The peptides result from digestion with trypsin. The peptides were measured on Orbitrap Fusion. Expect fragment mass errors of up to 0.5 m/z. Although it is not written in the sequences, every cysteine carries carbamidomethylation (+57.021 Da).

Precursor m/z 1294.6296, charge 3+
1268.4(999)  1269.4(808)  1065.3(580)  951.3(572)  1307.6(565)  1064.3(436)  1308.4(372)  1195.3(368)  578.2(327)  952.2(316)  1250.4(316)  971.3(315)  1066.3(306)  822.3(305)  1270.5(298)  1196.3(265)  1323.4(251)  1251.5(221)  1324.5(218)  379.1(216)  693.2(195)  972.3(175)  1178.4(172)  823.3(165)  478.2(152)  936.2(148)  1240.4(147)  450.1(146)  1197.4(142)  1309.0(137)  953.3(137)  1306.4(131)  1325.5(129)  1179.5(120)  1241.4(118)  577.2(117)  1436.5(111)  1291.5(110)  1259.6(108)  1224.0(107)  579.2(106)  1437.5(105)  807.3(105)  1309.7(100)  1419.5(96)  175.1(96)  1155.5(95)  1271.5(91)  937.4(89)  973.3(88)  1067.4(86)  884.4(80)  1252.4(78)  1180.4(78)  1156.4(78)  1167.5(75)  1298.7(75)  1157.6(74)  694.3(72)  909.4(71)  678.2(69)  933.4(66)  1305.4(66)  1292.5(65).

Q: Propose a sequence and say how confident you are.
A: VFINICHSPSIPPPADVTEEELLQMLEEDQAGFR (confidence 99%)

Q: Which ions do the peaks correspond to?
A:
y1 175.1
y3 379.1
y4 450.1
y5 578.2
y5 13C 579.2
y6 693.2
y6 13C 694.3
y7 822.3
y7 13C 823.3
b7 884.4
y8-H2O 933.4
y8 951.3
y8 13C 952.2
b8 971.3
b8 13C 972.3
y9 1064.3
b10 1155.5
b10 13C 1156.4
b21^2+ 1167.5
y10-NH3 1178.4
y10-NH3 13C 1179.5
y10 1195.3
y10 13C 1196.3
b22^2+ 1224.0
y22^2+ 1259.6
b11 1268.4
b11 13C 1269.4
y23-H2O^2+ 1298.7
y11-H2O 1305.4
y11-NH3 1306.4
y23^2+ 1307.6
y11 1323.4
y11 13C 1324.5
y12-NH3 1419.5
y12 1436.5
y12 13C 1437.5